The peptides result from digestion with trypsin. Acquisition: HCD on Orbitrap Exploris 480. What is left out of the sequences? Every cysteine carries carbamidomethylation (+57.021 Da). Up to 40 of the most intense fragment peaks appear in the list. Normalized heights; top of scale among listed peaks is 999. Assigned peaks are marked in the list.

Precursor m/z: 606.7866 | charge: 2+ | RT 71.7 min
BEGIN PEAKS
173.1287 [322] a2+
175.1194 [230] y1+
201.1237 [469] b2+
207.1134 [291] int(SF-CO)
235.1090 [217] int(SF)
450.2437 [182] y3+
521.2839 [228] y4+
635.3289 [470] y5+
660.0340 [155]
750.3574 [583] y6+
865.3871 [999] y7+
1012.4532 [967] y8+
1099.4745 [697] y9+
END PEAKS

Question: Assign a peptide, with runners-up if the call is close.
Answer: LSFDDNAQFR, probability 99%

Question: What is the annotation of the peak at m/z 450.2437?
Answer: The peak at m/z 450.2437 is the ion y3+, which here means the last 3 residues (QFR), charge 1+.

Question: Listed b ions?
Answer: b2.

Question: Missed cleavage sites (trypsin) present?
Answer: No site was missed.

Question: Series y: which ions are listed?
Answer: y1, y3, y4, y5, y6, y7, y8 and y9.